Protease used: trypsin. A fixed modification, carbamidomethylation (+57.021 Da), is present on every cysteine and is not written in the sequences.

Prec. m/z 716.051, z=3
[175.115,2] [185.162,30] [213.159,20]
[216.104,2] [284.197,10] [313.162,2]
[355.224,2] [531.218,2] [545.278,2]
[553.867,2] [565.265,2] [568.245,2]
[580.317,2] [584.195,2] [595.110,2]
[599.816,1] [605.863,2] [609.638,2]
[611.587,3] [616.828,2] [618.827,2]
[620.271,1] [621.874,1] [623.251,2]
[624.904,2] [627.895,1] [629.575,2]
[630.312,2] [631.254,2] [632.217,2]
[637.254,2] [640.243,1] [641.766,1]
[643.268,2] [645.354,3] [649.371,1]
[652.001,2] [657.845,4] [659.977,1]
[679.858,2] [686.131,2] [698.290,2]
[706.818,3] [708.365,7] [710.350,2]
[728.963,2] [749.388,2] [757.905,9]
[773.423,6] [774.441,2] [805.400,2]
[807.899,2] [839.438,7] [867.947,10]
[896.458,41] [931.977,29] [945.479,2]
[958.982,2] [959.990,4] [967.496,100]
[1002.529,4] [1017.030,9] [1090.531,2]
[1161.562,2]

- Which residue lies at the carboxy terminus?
  Residue: arginine (R).

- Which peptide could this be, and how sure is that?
  1. IVAAGGYVTNGRVDGNLNLSR, almost certain

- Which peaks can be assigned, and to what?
  m/z 773.423: y7
m/z 657.845: y12^2
m/z 708.365: y13^2
m/z 757.905: y14^2
m/z 839.438: y15^2
m/z 867.947: y16^2
m/z 896.458: y17^2
m/z 931.977: y18^2
m/z 967.496: y19^2
m/z 1017.030: y20^2
m/z 213.159: b2
m/z 284.197: b3
m/z 580.317: b12^2
m/z 749.388: y14-NH3^2
m/z 958.982: y19-NH3^2
m/z 185.162: a2

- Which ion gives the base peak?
  The m/z 967.496 peak is y19^2, meaning the last 19 residues (AAGGYVTNGRVDGNLNLSR), charge 2+.

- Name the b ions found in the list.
  b2, b3 and b12.

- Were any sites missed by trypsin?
  Cleavage was missed after R12, for a total of 1.